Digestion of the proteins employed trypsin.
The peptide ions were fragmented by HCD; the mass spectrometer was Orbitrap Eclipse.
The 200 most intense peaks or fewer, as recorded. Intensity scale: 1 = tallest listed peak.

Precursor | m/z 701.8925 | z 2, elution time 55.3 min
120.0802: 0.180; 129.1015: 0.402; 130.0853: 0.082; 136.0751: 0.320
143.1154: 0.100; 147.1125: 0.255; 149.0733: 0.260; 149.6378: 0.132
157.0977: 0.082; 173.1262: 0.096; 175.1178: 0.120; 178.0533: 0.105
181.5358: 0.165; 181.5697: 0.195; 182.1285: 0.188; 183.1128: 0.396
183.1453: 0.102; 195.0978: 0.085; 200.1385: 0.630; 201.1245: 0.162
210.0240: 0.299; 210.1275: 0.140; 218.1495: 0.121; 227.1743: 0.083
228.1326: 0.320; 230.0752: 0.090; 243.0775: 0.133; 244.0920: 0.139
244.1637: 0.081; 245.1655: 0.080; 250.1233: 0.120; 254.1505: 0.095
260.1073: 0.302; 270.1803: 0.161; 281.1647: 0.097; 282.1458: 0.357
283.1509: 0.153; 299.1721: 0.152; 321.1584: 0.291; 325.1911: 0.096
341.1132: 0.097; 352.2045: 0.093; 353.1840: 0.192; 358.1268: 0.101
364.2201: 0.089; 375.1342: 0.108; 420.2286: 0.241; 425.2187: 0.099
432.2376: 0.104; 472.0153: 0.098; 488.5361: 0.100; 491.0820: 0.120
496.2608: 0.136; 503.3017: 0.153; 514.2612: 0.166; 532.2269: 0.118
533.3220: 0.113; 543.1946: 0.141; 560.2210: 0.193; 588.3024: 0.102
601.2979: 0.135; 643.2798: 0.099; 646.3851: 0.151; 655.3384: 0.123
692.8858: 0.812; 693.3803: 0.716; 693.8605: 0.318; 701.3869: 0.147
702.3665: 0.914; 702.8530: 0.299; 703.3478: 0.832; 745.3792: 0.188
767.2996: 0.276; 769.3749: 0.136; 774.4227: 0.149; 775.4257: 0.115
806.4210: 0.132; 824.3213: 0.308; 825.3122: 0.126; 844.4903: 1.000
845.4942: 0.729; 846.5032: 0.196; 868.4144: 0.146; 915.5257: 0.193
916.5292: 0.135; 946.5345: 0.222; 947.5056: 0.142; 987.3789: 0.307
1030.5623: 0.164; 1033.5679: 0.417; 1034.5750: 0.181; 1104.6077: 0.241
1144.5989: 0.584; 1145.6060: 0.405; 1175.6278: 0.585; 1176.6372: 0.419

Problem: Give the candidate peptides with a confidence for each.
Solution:
1) QVAASTAQLLVACK | very strong, 99%

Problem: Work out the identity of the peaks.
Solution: parent-H2O++ at 692.89, a2+ at 200.14, y12+ at 1175.63, y12+ isotope at 1176.64, y10+ at 1033.57, y1-H2O+ at 129.10, b3-NH3+ at 282.15, b2+ at 228.13, y3+ at 321.16, y1+ at 147.11, y11+ at 1104.61, y4+ at 420.23, y9+ at 946.53, b4-NH3+ at 353.18, y10+ isotope at 1034.58, b3-NH3+ isotope at 283.15, b3+ at 299.17, y6+ at 646.39, b2-H2O+ at 210.13, y2+ at 250.12, y5+ at 533.32, b3-H2O+ at 281.16, b4-H2O+ at 352.20, y1-NH3+ at 130.09

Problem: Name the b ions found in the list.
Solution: b2 and b3.

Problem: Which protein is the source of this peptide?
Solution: Talin-1 (TLN1, Q9Y490), residues 2430 to 2443; the same sequence is also encoded elsewhere (other genes: 1).

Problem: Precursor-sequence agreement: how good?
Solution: Error in ppm: +3.9 (calculated m/z 701.8898).

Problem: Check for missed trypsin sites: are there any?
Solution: No, none.